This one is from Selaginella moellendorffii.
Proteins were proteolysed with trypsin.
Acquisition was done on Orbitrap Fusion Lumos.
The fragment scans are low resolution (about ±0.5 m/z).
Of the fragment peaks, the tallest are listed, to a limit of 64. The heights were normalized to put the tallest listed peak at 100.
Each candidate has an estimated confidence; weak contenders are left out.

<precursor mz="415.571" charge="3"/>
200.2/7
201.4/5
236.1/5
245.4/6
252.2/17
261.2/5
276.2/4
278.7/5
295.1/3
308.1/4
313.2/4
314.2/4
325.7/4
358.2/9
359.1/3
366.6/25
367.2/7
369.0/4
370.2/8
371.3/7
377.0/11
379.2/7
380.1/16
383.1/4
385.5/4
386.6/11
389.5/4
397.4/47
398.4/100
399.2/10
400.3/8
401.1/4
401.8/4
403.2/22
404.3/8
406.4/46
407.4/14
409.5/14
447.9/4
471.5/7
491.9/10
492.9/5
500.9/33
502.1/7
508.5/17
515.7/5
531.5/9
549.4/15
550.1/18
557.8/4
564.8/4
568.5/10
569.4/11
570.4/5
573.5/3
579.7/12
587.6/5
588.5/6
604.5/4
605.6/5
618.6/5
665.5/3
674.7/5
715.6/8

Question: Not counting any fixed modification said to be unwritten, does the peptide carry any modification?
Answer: No, there is none to report.

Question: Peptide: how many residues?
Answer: 11 amino acid residues.

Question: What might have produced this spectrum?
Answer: FPTALPDSLRK
Chance of being right: 95%
Close rivals: none

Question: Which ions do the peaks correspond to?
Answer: 252.2 = y4(2+), 358.2 = y6(2+), 398.4 = y3-18, 406.4 = b8-18(2+), 491.9 = y9-18(2+), 500.9 = y9(2+), 549.4 = y10(2+), 550.1 = b10(2+)

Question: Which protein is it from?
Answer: Glycosyltransferase (SELMODRAFT_144884, D8R9K6), residues 85 to 95; it is shared, with other genes numbering 1.